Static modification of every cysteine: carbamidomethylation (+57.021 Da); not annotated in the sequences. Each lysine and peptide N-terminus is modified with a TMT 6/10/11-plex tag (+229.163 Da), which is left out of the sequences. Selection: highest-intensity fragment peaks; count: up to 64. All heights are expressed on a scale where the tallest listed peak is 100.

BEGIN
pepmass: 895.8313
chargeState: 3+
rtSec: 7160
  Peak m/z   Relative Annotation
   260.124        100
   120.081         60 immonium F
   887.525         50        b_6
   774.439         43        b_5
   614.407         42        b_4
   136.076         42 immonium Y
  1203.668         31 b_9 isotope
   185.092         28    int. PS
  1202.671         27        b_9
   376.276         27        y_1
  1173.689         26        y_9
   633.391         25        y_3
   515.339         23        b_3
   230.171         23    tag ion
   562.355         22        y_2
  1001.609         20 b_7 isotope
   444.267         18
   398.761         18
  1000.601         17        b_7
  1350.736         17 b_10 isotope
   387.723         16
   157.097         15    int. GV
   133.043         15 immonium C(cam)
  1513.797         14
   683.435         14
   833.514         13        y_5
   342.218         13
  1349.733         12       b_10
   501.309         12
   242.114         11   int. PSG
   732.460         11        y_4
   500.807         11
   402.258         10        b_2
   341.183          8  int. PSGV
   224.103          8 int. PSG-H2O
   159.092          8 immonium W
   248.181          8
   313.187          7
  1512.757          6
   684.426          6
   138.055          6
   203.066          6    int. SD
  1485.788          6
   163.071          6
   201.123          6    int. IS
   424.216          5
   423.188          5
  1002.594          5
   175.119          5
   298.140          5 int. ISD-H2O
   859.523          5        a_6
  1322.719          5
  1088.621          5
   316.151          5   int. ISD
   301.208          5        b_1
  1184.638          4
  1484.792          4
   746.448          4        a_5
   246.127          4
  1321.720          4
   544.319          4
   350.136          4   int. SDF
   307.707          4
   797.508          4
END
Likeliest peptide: ATLVCLISDFYPSGVTVAWK
Estimated confidence: 99%
Close rivals: n/a
Mods: only the fixed ones
Molecular formula: C120[13C]8H199N25[15N]2O33S
Share of listed intensity explained: 68%
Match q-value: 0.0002
Measured neutral mass: 2684.472 Da

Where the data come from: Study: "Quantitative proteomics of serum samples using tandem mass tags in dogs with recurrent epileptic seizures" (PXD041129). Source species: Canis lupus. Serum proteomes of dogs were compared across four groups: healthy controls, idiopathic epilepsy with antiepileptic medication, idiopathic epilepsy without medication, and structural epilepsy. Samples were labeled with TMT six-plex and pooled with an internal standard. Sample conditions: material: serum. For digestion, trypsin was used. Instrument | Q Exactive.